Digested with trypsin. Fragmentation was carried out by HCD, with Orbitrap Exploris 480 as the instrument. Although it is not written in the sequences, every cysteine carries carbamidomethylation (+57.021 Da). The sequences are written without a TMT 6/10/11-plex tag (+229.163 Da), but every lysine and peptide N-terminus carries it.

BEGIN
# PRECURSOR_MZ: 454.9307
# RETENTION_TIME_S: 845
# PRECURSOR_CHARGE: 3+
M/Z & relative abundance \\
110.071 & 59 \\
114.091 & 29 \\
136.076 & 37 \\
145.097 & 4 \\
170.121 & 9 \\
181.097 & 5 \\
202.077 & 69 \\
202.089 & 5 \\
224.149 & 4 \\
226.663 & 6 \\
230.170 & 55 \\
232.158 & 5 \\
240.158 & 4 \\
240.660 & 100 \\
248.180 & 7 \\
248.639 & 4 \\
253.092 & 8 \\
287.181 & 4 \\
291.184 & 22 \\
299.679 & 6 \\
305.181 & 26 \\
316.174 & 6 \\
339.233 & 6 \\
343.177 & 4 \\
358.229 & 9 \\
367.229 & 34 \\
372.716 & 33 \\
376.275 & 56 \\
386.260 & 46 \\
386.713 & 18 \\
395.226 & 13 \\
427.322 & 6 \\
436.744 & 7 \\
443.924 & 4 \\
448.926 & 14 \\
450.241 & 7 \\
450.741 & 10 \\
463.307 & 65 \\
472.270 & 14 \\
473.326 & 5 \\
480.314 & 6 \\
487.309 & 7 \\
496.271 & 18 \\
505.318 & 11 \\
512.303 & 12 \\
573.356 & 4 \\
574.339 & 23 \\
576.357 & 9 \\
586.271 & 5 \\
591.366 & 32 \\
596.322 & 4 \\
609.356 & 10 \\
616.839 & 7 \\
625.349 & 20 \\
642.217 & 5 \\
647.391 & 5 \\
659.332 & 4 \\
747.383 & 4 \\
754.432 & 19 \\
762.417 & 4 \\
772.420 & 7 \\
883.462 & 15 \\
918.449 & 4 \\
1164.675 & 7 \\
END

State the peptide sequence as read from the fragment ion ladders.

Converting the precursor at m/z 454.9307 (3+) to neutral mass gives 1361.770 Da.

y ladder, read from the C-terminal end, beginning with water plus a proton (19.018):
y1 376.275: +357.257 = K(+229.16)
y2 463.307: +87.032 = S
y3 591.366: +128.059 = Q
y4 754.432: +163.066 = Y
What remains between the final y ion and the whole peptide (MH+)? 608.35 = a gap that this step does not resolve

b-ion ladder, read starting at the N-terminus, from a single proton (1.007):
b2 480.314: +479.307 = tentatively H + L/I, after taking off the terminal +229.16, order unknown
b3 609.356: +129.042 = E
b4 772.420: +163.064 = Y
From: last b ion; to: whole peptide (MH+ - H2O); difference: 572.35 = a gap that this step does not resolve

The steps fix {479.307}EYQSK, where a mass stands for residues that they leave open.

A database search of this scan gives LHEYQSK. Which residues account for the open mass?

The gap of 479.307 is [+229.1629]-LH, calculated 479.306.
The peptide's calculated mass is 1361.771 Da.

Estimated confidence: 0.90
Explained peaks: [(376.275, "y1"), (463.307, "y2"), (232.158, "y2++"), (591.366, "y3"), (754.432, "y4"), (480.314, "b2"), (240.660, "b2++"), (609.356, "b3"), (305.181, "b3++"), (772.420, "b4"), (386.713, "b4++"), (450.741, "b5++"), (573.356, "y3-H2O"), (574.339, "y3-NH3"), (287.181, "y3-H2O++"), (448.926, "parent-H2O+++"), (110.071, "immonium H"), (136.076, "immonium Y"), (230.170, "cleaved tag")]